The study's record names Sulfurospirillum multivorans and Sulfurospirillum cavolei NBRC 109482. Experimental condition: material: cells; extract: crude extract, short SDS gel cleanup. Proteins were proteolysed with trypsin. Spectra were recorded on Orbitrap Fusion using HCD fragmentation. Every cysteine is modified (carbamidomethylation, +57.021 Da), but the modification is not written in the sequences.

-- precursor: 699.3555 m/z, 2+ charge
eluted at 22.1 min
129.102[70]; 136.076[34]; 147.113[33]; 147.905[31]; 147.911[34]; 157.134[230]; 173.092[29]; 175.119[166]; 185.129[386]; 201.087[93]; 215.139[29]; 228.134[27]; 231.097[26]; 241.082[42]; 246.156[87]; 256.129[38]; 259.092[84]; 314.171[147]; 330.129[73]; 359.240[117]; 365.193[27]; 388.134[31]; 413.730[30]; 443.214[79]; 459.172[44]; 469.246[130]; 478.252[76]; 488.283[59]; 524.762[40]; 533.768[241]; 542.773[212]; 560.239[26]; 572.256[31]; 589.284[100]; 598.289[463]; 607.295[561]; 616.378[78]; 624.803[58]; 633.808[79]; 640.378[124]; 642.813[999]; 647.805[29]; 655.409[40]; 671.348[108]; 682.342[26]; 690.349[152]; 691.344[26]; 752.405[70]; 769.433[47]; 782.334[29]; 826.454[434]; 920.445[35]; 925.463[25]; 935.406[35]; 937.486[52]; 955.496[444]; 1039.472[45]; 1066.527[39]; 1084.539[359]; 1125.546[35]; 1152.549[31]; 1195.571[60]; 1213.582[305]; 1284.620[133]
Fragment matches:
- 175.12: y(1) +R
- 246.16: y(2) +A
- 359.24: y(3) +L
- 488.28: y(4) +E
- 616.38: y(5) +K
- 769.43: y(6) +H(+15.99)
- 826.45: y(7) +G
- 413.73: y(7)^2+
- 955.50: y(8) +E
- 478.25: y(8)^2+
- 1084.54: y(9) +E
- 542.77: y(9)^2+
- 1213.58: y(10) +E
- 607.30: y(10)^2+
- 1284.62: y(11) +A
- 642.81: y(11)^2+
- 185.13: b(2) +IA
- 314.17: b(3) +E
- 443.21: b(4) +E
- 572.26: b(5) +E
- 782.33: b(7) +GH(+15.99)
- 1039.47: b(9) +KE
- 1152.55: b(10) +L
- 752.41: y(6)-NH3
- 937.49: y(8)-H2O
- 469.25: y(8)-H2O^2+
- 1066.53: y(9)-H2O
- 533.77: y(9)-H2O^2+
- 1195.57: y(10)-H2O
- 598.29: y(10)-H2O^2+
- 633.81: y(11)-H2O^2+
- 157.13: a(2)
- 690.35: precursor-H2O^2+
- 173.09: internal AE-CO
- 201.09: internal AE
- 231.10: internal EE-CO
- 241.08: internal EE-H2O
- 259.09: internal EE
- 330.13: internal AEE
- 388.13: internal EEE
- 459.17: internal AEEE
Top hit: IAEEEGH(+15.99)KELAR
Match confidence: probable
Mods: oxidation on H7; Monoisotopic mass: 1396.6947 Da; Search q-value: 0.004; Neutral mass: 1396.696 Da; Order not fixed by the main ion series: none